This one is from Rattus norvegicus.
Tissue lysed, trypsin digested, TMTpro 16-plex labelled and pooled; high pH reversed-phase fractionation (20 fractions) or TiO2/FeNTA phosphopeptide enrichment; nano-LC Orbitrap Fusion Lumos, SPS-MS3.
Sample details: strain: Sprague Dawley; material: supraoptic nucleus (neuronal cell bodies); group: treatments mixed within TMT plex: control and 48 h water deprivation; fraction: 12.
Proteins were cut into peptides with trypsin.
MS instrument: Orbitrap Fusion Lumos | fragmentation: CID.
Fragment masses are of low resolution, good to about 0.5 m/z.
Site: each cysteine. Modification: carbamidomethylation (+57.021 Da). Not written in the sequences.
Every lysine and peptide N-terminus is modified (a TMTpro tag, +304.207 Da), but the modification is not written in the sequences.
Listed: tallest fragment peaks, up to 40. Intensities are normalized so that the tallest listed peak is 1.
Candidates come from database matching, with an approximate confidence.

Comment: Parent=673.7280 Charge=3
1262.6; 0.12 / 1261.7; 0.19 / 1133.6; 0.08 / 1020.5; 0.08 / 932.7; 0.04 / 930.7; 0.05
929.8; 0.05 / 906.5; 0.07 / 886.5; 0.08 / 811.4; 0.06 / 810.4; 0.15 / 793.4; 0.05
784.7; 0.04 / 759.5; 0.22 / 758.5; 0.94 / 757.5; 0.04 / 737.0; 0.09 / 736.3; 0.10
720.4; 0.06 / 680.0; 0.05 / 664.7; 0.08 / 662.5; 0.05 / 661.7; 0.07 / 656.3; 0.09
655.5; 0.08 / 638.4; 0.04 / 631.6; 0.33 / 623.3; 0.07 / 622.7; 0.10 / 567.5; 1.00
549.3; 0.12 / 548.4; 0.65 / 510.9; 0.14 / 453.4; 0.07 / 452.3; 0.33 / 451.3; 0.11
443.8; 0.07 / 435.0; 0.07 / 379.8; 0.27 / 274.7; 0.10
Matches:
- FPGNWNLQPLPK - confident
Chemical formula: C84[13C]14H149N19[15N]4O22
Calculated mass: 2018.1599 Da
Explained intensity: 80%
Backbone bonds with an ion: 9 of 11
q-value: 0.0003
From protein: Dopamine beta-hydroxylase (Dbh, G3V9S4)
Protein positions: 576-587
Organism: Rattus norvegicus
Measured neutral mass: 2018.162 Da
Peak annotations:
1262.6; 0.12 "b8 isotope" / 1261.7; 0.19 "b8" / 1133.6; 0.08 "b7" / 1020.5; 0.08 "b6" / 932.7; 0.04 "unassigned" / 930.7; 0.05 "unassigned"
929.8; 0.05 "unassigned" / 906.5; 0.07 "b5" / 886.5; 0.08 "y5" / 811.4; 0.06 "unassigned" / 810.4; 0.15 "unassigned" / 793.4; 0.05 "unassigned"
784.7; 0.04 "unassigned" / 759.5; 0.22 "y4 isotope" / 758.5; 0.94 "y4" / 757.5; 0.04 "unassigned" / 737.0; 0.09 "unassigned" / 736.3; 0.10 "b10++ or y10++"
720.4; 0.06 "b4" / 680.0; 0.05 "b9++" / 664.7; 0.08 "unassigned" / 662.5; 0.05 "unassigned" / 661.7; 0.07 "y3" / 656.3; 0.09 "unassigned"
655.5; 0.08 "unassigned" / 638.4; 0.04 "unassigned" / 631.6; 0.33 "b8++" / 623.3; 0.07 "unassigned" / 622.7; 0.10 "unassigned" / 567.5; 1.00 "b7++"
549.3; 0.12 "unassigned" / 548.4; 0.65 "y2" / 510.9; 0.14 "b6++" / 453.4; 0.07 "b1 isotope" / 452.3; 0.33 "b1" / 451.3; 0.11 "y1"
443.8; 0.07 "y5++" / 435.0; 0.07 "unassigned" / 379.8; 0.27 "y4++" / 274.7; 0.10 "y2++"